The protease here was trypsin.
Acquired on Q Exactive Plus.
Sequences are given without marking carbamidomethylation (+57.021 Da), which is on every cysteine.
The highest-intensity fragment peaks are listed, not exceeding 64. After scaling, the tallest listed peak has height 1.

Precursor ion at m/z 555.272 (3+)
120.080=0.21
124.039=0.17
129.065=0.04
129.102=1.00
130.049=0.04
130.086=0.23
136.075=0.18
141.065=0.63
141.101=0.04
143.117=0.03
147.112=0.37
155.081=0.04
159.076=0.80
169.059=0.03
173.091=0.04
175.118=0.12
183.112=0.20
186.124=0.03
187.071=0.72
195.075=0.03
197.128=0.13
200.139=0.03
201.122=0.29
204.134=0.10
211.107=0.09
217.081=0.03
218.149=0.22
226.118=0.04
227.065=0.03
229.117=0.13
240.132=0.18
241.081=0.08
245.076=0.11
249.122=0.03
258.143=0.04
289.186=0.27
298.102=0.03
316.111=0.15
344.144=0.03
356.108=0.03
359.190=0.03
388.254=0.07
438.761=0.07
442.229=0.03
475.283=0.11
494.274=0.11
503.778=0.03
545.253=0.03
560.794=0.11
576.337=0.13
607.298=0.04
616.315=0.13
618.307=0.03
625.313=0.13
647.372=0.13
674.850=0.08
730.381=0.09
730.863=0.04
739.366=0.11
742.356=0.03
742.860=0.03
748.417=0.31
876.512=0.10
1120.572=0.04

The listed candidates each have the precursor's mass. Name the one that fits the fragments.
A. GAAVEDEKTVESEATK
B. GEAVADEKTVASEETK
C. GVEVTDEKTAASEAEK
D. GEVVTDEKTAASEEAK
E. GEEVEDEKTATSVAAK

It's E: GEEVEDEKTATSVAAK.

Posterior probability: 0.99
Fragment matches: 129.102 y1-H2O | 130.086 y1-NH3 | 147.112 y1 | 155.081 int TA-H2O | 159.076 a2 | 169.059 b2-H2O | 173.091 int TA | 187.071 b2 | 200.139 y2-H2O | 201.122 y2-NH3 | 211.107 int EV-H2O | 217.081 int ED-CO | 218.149 y2 | 227.065 int ED-H2O | 229.117 int EV | 240.132 int EK-H2O | 245.076 int ED | 258.143 int EK | 289.186 y3 | 298.102 b3-H2O | 316.111 b3 | 344.144 int VED | 359.190 int EKT | 388.254 y4 | 438.761 y9²⁺ | 475.283 y5 | 494.274 y10-H2O²⁺ | 560.794 y11²⁺ | 576.337 y6 | 616.315 y12-H2O²⁺ | 625.313 y12²⁺ | 647.372 y7 | 674.850 y13²⁺ | 730.863 y14-NH3²⁺ | 739.366 y14²⁺ | 748.417 y8 | 876.512 y9 | 1120.572 y11